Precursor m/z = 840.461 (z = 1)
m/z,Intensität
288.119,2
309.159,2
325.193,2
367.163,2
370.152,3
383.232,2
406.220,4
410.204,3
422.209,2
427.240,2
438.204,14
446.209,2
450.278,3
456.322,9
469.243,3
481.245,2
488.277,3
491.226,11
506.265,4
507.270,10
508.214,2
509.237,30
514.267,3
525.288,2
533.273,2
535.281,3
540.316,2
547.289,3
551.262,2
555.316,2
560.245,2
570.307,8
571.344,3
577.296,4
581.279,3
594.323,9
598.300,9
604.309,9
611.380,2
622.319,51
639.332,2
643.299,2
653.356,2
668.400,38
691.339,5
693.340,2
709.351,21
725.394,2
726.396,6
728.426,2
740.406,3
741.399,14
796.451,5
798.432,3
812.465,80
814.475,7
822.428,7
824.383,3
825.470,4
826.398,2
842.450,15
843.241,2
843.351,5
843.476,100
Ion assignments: 571.344 (y6); 668.400 (y7); 367.163 (b4); 438.204 (b5); 509.237 (b6); 622.319 (b7); 709.351 (b8); 491.226 (b6-H2O); 604.309 (b7-H2O); 691.339 (b8-H2O); 410.204 (a5); 481.245 (a6); 594.323 (a7); 822.428 (parent-H2O); 450.278 (PPAAL internal)
Proposed sequence: DGPPAALSI
ID confidence: high, 99%
Modifications: none
Formula: C37H61N9O13
Calculated mass: 839.4389 Da
Explained intensity: 37%
Protein: E3 ubiquitin-protein ligase UBR4 (UBR4, Q5T4S7)
Location: 503-511
Observed mass: 839.454 Da
Stretches of unproven order: D1-G2

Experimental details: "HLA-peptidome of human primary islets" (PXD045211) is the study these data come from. Species sampled: Homo sapiens. Conditions of this sample: material: pancreatic islets; clinical group: non-diabetic donor; treatment: none (untreated); extract: HLA class I-bound peptides (W6/32 immunoprecipitation). Protease treatment was omitted before the peptides were measured. Spectra were acquired on timsTOF SCP.